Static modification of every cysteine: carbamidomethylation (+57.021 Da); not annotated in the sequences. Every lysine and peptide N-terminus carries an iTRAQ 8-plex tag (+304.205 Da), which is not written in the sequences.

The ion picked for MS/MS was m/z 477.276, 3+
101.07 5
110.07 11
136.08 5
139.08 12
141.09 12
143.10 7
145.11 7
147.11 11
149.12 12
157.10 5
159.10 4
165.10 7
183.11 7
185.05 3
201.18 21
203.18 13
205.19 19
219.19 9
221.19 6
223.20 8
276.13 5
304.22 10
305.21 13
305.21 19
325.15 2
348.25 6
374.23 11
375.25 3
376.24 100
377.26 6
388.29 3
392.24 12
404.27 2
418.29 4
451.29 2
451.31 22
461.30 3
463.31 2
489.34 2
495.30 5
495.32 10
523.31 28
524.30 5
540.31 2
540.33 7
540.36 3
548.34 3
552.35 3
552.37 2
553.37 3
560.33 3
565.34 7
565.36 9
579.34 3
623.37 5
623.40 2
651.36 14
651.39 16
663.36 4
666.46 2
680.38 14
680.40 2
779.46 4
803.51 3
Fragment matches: y1 (451.31), y2 (565.36), y3 (680.40), y4 (779.46), b1 (376.24), b2 (523.31), b3 (651.39), y2-NH3 (548.34), y3-NH3 (663.36), a2 (495.32), a3 (623.37)
Top hit: AFQVDNK - 99%
Monoisotopic mass: 1428.8186 Da
Matched intensity: 35%
Cleavages seen: 6 of 6
Source protein: Germin-like protein (Ahy_A06g027608, A0A445CP58)
Protein positions: 226-232
Order not fixed by the main ion series: none

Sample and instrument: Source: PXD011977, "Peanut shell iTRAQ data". The sample was obtained from Arachis hypogaea. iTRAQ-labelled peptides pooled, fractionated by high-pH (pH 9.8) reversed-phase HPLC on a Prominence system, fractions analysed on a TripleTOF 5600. Experimental condition: run type: fraction series; material: shell; extract: high-pH reversed-phase peptide fraction; itraq channels: mixed treatment conditions. Digestion of the proteins employed trypsin. Mass spectrometer used: TripleTOF 5600.